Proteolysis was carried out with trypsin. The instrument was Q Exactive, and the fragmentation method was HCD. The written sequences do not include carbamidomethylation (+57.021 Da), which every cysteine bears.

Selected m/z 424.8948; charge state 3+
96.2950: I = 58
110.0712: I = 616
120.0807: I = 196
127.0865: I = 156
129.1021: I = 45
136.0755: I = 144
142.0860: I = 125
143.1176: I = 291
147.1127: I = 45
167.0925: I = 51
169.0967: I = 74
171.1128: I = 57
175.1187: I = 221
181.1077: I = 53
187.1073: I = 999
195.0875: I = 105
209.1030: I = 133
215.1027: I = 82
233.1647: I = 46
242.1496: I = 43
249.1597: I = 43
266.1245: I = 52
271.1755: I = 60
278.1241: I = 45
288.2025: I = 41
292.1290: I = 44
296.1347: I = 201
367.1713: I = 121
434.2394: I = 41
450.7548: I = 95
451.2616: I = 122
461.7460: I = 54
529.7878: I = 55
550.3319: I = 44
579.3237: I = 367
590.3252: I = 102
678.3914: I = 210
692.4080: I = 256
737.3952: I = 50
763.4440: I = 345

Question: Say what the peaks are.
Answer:
175.1187	y(1) +R
288.2025	y(2) +I
451.2616	y(3) +Y
579.3237	y(5) +GA
692.4080	y(6) +I
763.4440	y(7) +A
450.7548	y(8)^2 +H
529.7878	y(10)^2 +TG
215.1027	b(2) +DV
271.1755	y(2)-NH3
434.2394	y(3)-NH3
187.1073	a(2)
143.1176	internal IG-CO
167.0925	internal GH-CO
171.1128	internal IG
181.1077	internal HA-CO
195.0875	internal GH
209.1030	internal HA
242.1496	internal AIG
266.1245	internal GHA
278.1241	internal TGH-H2O
292.1290	internal GAY
296.1347	internal TGH
367.1713	internal TGHA
110.0712	H immonium
136.0755	Y immonium

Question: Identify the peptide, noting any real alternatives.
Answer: DVTGHAIGAYIR [0.99]

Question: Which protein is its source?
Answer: Right origin-binding protein (rob, P0ACI1), residues 44 to 55.

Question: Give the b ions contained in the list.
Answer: b2.

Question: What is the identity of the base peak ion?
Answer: What appears at m/z 187.1073 is a(2), namely the first 2 residues (DV), charge 1+, minus CO.